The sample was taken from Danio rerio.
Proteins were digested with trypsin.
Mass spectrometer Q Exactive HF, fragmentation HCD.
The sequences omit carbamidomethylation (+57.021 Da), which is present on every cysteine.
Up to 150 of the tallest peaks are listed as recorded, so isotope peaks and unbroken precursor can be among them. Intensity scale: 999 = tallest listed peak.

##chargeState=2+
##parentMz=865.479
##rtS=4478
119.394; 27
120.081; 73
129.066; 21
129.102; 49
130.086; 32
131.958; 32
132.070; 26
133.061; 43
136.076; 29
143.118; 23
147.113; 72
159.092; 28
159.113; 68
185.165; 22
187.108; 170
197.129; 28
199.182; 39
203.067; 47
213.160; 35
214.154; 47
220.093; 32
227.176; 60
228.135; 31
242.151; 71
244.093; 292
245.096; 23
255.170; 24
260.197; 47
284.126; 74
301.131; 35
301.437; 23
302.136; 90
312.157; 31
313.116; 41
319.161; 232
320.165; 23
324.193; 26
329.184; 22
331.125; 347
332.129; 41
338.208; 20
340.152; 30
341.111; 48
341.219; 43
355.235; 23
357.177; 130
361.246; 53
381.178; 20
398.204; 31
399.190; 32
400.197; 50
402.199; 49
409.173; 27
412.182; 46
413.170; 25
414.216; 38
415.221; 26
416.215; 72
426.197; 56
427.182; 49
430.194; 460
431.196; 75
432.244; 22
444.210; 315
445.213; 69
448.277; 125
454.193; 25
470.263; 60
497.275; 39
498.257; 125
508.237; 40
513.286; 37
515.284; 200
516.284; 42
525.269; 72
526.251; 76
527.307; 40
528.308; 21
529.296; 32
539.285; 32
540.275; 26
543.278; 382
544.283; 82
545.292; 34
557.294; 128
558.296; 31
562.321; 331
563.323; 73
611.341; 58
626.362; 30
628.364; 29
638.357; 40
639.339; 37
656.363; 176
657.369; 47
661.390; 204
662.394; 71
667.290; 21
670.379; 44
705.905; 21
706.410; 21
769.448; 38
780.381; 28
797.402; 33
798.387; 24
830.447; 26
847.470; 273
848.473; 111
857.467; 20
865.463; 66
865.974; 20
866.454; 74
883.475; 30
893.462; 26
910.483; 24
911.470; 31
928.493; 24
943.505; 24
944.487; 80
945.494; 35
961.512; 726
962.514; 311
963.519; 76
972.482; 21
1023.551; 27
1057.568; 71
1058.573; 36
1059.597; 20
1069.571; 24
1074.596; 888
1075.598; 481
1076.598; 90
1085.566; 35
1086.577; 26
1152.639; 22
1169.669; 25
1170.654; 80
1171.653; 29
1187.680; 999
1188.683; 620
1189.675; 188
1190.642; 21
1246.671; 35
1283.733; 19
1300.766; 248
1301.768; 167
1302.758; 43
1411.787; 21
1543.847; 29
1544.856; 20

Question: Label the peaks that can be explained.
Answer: 147.113 (y1 +K), 260.197 (y2 +L), 361.246 (y3 +T), 448.277 (y4 +S), 562.321 (y5 +N), 661.390 (y6 +V), 847.470 (y7 +W), 961.512 (y8 +N), 1074.596 (y9 +I), 1187.680 (y10 +I), 1300.766 (y11 +I), 1543.847 (y13 +DQ), 187.108 (b2 +VS), 302.136 (b3 +D), 430.194 (b4 +Q), 543.278 (b5 +I), 656.363 (b6 +I), 769.448 (b7 +I), 1069.571 (b9 +NW), 129.102 (y1-H2O), 130.086 (y1-NH3), 830.447 (y7-NH3), 943.505 (y8-H2O), 944.487 (y8-NH3), 1057.568 (y9-NH3), 1169.669 (y10-H2O), 1170.654 (y10-NH3), 1283.733 (y11-NH3), 1411.787 (y12-NH3), 705.905 (y12-H2O++), 284.126 (b3-H2O), 412.182 (b4-H2O), 413.170 (b4-NH3), 525.269 (b5-H2O), 526.251 (b5-NH3), 638.357 (b6-H2O), 639.339 (b6-NH3), 159.113 (a2), 402.199 (a4), 515.284 (a5), 628.364 (a6), 199.182 (internal-II-CO), 203.067 (internal-SD), 214.154 (internal-QI-CO), 227.176 (internal-II), 228.135 (internal-IN), 242.151 (internal-QI), 244.093 (internal-DQ), 301.131 (internal-NW), 313.116 (internal-SDQ-H2O), 331.125 (internal-SDQ), 341.219 (internal-IIN), 355.235 (internal-QII), 357.177 (internal-DQI), 400.197 (internal-NWV), 414.216 (internal-INW), 416.215 (internal-NSTL), 444.210 (internal-SDQI), 470.263 (internal-DQII), 513.286 (internal-INWV), 159.092 (imm W), 245.096 (internal-DQ isotope), 332.129 (internal-SDQ isotope), 431.196 (b4 isotope), 445.213 (internal-SDQI isotope), 516.284 (a5 isotope), 544.283 (b5 isotope), 563.323 (y5 isotope), 657.369 (b6 isotope), 662.394 (y6 isotope), 706.410 (y12-H2O++ isotope), 848.473 (y7 isotope), 945.494 (y8-NH3 isotope), 962.514 (y8 isotope), 963.519 (y8 2nd isotope), 1058.573 (y9-NH3 isotope), 1075.598 (y9 isotope), 1076.598 (y9 2nd isotope), 1171.653 (y10-NH3 isotope), 1188.683 (y10 isotope), 1301.768 (y11 isotope), 1544.856 (y13 isotope)

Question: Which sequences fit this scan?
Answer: VSDQIIINWVNSTLK (prob. 99%)

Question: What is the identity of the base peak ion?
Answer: mz=1187.680; ion=y10; description=the last 10 residues (IINWVNSTLK), charge 1+

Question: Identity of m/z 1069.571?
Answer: m/z: 1069.571 | Ion: b9 | Description: the first 9 residues (VSDQIIINW), charge 1+